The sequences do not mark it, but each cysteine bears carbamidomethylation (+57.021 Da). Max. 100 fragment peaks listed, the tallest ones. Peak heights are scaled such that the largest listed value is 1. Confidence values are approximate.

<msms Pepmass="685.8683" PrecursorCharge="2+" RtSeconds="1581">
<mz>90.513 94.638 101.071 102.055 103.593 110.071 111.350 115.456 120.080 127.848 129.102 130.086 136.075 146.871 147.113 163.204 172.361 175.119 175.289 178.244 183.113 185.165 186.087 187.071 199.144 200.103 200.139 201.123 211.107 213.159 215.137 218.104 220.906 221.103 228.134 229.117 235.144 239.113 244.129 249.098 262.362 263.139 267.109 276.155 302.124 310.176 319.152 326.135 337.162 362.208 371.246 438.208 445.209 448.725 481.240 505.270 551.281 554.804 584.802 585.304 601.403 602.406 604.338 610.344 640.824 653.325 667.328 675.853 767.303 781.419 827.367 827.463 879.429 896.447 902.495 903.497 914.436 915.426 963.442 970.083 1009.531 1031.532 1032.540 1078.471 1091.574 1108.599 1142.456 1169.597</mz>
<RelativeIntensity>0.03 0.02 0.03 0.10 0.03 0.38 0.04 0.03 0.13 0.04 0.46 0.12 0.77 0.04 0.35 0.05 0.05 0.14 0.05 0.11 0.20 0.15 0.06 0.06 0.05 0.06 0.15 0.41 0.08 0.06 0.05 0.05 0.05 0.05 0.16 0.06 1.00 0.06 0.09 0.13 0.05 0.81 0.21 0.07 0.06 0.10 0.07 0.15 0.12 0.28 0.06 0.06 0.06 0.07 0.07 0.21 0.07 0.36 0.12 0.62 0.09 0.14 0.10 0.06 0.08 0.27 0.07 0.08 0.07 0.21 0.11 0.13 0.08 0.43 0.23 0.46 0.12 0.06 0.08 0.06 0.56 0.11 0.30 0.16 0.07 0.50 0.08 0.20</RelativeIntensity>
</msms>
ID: YVVLDKTANGYK
Assignment confidence: almost certain
Modifications: none
Calculated mass: 1369.7242 Da
Precursor mass error: -1.5 ppm
Observed mass: 1369.722 Da
Residues the ladder does not order: T7-A8, N9-G10
Fragment annotation: 147.113 -> y1; 310.176 -> y2; 481.240 -> y4; 653.325 -> y6; 781.419 -> y7; 896.447 -> y8; 448.725 -> y8(2+); 1009.531 -> y9; 505.270 -> y9(2+); 1108.599 -> y10; 554.804 -> y10(2+); 604.338 -> y11(2+); 263.139 -> b2; 362.208 -> b3; 129.102 -> y1-H2O; 130.086 -> y1-NH3; 1091.574 -> y10-NH3; 235.144 -> a2; 185.165 -> VL-CO internal; 186.087 -> AN internal; 199.144 -> VV internal; 201.123 -> LD-CO internal; 213.159 -> VL internal; 229.117 -> LD internal; 244.129 -> DK internal; 136.075 -> imm Y
Looks chimeric with: AQHEGEDIIISR/2 at m/z 684.35, with 175.119 -> y1; 200.103 -> b2; 337.162 -> b3; 601.403 -> y5; 902.495 -> y8; 1031.532 -> y9

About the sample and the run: Sample from Prevotella intermedia ATCC 25611 = DSM 20706. Recorded for this sample: strain: ATCC 25611; medium: brain-heart infusion and tryptic soy broth with hemin, vitamin K and cysteine; time: 24 h growth. Protease for the digest: trypsin. Run on Orbitrap Fusion Lumos.